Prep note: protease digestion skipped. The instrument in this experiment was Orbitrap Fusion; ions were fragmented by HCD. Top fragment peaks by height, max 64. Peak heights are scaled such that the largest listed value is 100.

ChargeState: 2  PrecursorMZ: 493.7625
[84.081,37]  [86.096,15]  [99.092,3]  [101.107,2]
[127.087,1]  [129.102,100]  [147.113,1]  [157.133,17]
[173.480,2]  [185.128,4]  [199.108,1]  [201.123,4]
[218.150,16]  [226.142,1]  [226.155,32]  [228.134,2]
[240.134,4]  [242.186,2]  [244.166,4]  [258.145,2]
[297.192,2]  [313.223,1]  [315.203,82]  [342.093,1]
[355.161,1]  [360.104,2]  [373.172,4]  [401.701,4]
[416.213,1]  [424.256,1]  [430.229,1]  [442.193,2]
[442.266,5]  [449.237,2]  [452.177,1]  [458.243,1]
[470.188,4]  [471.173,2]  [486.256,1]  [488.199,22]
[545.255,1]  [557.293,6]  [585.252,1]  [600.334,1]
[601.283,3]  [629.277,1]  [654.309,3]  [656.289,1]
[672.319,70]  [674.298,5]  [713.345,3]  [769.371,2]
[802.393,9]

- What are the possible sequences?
  ALKEDDPKA
Match confidence: almost certain, 99%
Also possible: none

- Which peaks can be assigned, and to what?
  * 84.081 = Imm-K-NH3
* 86.096 = Imm-L/I
* 101.107 = Imm-K
* 157.133 = a2
* 185.128 = b2
* 201.123 = y2-NH3
* 218.150 = y2
* 226.155 = internal PK
* 240.134 = internal KE-H2O
* 242.186 = internal LK
* 258.145 = internal KE
* 297.192 = y3-H2O
* 313.223 = b3
* 315.203 = y3
* 342.093 = internal EDD-H2O
* 355.161 = internal KED-H2O
* 360.104 = internal EDD
* 373.172 = internal KED
* 401.701 = y7^2+
* 424.256 = b4-H2O
* 430.229 = y4
* 442.266 = b4
* 449.237 = b8^2+
* 458.243 = y8^2+
* 486.256 = internal LKED
* 488.199 = internal KEDD
* 545.255 = y5
* 557.293 = b5
* 654.309 = b6-H2O
* 656.289 = y6-H2O
* 672.319 = b6
* 674.298 = y6
* 769.371 = b7
* 802.393 = y7